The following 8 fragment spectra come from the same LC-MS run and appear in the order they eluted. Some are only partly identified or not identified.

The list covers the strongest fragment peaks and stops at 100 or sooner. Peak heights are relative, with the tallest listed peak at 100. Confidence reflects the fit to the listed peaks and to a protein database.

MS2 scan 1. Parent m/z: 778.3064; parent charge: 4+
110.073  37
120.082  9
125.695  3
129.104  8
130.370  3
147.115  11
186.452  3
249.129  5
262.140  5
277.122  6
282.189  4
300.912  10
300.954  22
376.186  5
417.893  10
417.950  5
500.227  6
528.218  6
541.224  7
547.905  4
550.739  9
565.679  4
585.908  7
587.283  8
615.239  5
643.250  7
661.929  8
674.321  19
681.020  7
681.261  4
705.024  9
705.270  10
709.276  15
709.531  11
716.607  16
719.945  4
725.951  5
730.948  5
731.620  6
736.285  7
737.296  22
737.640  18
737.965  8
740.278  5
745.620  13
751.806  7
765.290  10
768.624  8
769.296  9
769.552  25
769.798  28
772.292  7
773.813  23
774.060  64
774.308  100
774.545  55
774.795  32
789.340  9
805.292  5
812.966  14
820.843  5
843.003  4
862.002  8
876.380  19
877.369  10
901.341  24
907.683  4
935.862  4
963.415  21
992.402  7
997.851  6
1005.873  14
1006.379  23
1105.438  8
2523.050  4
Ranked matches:
1) FENHDEEPENDDHSEADHSSDSPNNDK (99%)
Bonds covered: 17 of 26 | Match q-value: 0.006 | Protein match: ATP-dependent zinc metalloprotease FtsH (ftsH, A0A9Q3SWY9)
Annotated peaks: 110.073 Imm-H; 120.082 Imm-F; 129.104 y1-18; 147.115 y1; 249.129 a2; 262.140 y2; 277.122 b2; 376.186 y3; 500.227 a4; 528.218 b4; 550.739 y10(2+); 587.283 y5; 643.250 b5; 661.929 y18(3+); 674.321 y6; 709.276 y25(4+); 709.531 y25(4+) M+1; 716.607 b18(3+); 736.285 b12(2+); 737.296 y20(3+); 745.620 b19(3+); 751.806 y14(2+); 772.292 b6; 773.813 precursor-18(4+); 774.060 precursor-17(4+); 774.308 precursor-17(4+) M+1; 789.340 y7; 812.966 b21(3+); 876.380 y8; 901.341 b7; 963.415 y9; 992.402 y18(2+); 1005.873 b17(2+); 1006.379 b17(2+) M+1; 1105.438 y20(2+)

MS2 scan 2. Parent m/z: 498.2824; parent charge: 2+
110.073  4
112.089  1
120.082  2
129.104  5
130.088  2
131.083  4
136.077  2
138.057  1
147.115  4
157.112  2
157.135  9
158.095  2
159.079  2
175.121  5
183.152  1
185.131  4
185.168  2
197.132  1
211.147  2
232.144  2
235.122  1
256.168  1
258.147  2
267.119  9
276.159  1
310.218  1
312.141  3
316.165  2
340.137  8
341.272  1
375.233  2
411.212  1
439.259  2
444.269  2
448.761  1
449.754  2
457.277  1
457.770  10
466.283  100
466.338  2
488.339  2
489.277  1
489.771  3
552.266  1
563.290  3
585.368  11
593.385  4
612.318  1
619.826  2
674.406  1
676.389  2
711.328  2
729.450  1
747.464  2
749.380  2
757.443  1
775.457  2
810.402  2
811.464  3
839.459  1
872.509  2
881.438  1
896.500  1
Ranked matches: unknown

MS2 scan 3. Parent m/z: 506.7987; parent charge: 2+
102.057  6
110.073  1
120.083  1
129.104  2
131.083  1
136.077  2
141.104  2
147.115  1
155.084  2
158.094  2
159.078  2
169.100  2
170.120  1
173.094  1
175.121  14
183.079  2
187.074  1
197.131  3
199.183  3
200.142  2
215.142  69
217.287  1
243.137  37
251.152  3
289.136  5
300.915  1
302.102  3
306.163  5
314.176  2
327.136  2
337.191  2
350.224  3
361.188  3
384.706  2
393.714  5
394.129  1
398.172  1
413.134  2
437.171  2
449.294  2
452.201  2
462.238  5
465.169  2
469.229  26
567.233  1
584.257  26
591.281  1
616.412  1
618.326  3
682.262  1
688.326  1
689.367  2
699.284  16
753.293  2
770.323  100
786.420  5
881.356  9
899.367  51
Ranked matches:
1) IIPATDINR (70%)
Annotated peaks: 158.094 y1-17; 175.121 y1; 199.183 a2; 384.706 y7-18(2+); 393.714 y7(2+); 618.326 y5; 689.367 y6; 786.420 y7
Further peaks fit a co-eluting peptide: IEADDYMR (2+), giving 243.137 b2; 306.163 y2; 314.176 b3; 469.229 y3; 584.257 y4; 699.284 y5; 770.323 y6; 899.367 y7

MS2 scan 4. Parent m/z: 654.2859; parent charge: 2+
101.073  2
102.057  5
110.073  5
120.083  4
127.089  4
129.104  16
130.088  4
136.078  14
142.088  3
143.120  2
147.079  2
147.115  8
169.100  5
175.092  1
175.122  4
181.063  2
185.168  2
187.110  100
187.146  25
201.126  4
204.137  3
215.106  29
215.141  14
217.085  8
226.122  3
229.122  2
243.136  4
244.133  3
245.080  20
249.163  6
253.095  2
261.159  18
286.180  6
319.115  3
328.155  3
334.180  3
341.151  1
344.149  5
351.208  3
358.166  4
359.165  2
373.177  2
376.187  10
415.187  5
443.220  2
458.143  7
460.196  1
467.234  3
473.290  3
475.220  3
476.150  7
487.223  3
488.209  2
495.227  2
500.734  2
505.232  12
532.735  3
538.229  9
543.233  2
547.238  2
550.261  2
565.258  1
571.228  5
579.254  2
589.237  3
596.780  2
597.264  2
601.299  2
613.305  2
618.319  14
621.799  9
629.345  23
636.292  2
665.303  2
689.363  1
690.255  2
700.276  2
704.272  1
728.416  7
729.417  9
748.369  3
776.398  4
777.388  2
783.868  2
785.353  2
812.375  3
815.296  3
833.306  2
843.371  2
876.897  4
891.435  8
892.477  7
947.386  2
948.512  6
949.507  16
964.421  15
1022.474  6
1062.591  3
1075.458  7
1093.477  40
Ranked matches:
1) VEDSEM[+15.9949]YYQK (25%)
Annotated peaks: 101.073 Imm-Q; 102.057 Imm-E; 129.104 y1-18; 130.088 y1-17; 136.078 Imm-Y; 147.115 y1; 201.126 a2; 229.122 b2; 344.149 b3; 601.299 y4; 947.386 y7-17; 964.421 y7

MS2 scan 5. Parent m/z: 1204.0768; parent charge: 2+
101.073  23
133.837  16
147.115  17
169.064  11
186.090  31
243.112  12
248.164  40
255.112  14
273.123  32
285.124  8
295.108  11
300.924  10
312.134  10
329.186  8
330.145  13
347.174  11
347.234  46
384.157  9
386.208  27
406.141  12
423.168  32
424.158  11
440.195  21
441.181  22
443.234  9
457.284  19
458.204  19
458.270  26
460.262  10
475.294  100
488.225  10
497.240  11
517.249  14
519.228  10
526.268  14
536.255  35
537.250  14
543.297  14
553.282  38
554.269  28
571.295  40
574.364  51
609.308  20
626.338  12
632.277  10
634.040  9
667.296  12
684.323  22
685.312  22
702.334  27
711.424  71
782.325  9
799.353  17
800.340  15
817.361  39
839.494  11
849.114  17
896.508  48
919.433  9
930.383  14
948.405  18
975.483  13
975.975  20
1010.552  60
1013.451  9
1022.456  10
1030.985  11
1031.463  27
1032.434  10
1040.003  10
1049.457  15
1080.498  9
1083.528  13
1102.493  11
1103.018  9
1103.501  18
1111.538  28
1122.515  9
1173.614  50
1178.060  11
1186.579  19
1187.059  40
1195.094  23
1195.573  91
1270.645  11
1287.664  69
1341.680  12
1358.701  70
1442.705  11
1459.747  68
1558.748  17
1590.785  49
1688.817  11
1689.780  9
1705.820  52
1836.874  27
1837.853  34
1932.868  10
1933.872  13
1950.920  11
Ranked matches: no peptide assigned

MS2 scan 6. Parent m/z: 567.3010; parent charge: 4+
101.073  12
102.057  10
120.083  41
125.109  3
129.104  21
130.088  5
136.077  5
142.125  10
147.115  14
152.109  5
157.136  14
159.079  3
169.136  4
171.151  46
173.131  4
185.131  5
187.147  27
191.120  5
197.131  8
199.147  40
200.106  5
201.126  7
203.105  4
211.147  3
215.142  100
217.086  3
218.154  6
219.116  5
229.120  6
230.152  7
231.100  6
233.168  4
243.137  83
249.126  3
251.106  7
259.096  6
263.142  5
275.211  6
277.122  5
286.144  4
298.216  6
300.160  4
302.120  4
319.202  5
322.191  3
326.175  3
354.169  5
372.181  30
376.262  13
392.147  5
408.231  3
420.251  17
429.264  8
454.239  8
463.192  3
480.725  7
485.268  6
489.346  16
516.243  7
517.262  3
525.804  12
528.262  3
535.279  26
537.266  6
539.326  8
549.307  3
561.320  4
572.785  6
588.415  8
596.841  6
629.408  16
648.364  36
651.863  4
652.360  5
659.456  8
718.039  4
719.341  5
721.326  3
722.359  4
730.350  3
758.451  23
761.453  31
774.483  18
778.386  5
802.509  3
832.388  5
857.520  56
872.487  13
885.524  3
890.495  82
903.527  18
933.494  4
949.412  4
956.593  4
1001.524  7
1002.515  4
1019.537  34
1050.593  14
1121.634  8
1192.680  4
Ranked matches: no peptide assigned

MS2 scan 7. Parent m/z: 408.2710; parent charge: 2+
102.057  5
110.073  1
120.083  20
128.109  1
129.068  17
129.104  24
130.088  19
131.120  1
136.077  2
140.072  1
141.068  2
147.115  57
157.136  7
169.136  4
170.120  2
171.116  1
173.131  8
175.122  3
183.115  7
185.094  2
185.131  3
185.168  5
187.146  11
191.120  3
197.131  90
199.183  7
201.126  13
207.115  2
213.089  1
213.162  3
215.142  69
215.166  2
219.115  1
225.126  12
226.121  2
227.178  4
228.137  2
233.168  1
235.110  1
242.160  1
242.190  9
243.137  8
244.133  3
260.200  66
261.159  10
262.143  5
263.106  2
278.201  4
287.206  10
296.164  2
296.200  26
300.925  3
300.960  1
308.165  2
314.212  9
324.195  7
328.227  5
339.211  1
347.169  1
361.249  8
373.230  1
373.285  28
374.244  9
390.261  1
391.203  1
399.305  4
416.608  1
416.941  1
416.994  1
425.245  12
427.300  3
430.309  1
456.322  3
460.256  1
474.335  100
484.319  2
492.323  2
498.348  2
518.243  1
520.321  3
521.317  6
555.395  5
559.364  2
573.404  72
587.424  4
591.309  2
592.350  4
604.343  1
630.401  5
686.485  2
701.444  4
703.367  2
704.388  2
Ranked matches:
1) EIVTILK (95%)
Bonds covered: 6 of 6 | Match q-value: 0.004
Annotated peaks: 102.057 a1; 129.104 y1-18; 130.088 y1-17; 147.115 y1; 173.131 int VT-28; 183.115 int VT-18; 185.168 int IV-28; 199.183 int IL-28; 201.126 int VT; 213.162 int IV; 215.142 a2; 225.126 b2-18; 227.178 int IL; 242.190 y2-18; 243.137 b2; 260.200 y2; 278.201 y5-18(2+); 287.206 y5(2+); 314.212 a3; 324.195 b3-18; 328.227 int TIL; 373.285 y3; 425.245 b4-18; 427.300 int IVTI; 456.322 y4-18; 474.335 y4; 555.395 y5-18; 573.404 y5; 686.485 y6

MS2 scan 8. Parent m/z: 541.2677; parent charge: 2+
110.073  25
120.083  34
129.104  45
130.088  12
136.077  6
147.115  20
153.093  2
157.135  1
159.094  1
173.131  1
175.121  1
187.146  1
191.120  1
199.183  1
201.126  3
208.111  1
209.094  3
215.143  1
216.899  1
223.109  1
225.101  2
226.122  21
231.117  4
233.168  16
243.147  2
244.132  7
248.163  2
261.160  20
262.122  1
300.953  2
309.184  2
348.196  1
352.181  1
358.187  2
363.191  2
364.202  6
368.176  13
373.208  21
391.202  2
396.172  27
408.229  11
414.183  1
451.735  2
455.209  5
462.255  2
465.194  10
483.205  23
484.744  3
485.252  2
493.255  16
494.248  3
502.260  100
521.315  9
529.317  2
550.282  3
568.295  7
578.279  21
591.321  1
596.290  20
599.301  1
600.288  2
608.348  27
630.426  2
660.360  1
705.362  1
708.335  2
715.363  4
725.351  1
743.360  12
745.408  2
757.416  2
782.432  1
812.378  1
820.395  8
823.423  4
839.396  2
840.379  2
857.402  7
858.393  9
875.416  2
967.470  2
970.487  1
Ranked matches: no peptide assigned

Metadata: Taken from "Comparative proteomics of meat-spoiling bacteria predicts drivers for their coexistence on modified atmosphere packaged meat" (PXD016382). Experimental condition: material: bacterial cells; medium: meat simulation medium; time: exponential growth phase. Protease used: trypsin. Mass spectrometer: Q Exactive HF-X. Fragmentation method: HCD.